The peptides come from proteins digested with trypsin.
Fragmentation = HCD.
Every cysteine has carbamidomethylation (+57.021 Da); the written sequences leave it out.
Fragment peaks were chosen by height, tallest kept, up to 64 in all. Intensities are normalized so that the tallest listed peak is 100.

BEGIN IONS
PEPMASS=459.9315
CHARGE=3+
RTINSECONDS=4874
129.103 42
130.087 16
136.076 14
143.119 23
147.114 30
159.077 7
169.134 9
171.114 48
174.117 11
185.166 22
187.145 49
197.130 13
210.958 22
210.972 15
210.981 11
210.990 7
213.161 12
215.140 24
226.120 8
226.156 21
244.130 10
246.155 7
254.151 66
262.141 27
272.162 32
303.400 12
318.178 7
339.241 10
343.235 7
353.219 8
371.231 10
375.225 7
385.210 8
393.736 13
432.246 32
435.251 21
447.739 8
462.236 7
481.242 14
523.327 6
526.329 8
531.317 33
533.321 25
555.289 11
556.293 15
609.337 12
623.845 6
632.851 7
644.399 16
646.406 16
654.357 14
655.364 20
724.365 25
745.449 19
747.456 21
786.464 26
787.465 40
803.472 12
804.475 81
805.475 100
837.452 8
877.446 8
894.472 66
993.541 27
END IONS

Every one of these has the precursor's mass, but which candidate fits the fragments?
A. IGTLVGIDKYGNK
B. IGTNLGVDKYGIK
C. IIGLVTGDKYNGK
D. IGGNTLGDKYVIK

It is A, IGTLVGIDKYGNK.

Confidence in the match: 99%
Matched peaks: 147.114 -> y1 | 318.178 -> y3 | 481.242 -> y4 | 609.337 -> y5 | 724.365 -> y6 | 837.452 -> y7 | 894.472 -> y8 | 447.739 -> y8++ | 993.541 -> y9 | 632.851 -> y12++ | 171.114 -> b2 | 272.162 -> b3 | 129.103 -> y1-H2O | 130.087 -> y1-NH3 | 244.130 -> y2-NH3 | 877.446 -> y8-NH3 | 623.845 -> y12-H2O++ | 254.151 -> b3-H2O | 523.327 -> b6-H2O | 143.119 -> a2 | 371.231 -> internal-GTLV | 385.210 -> internal-VGID | 136.076 -> imm Y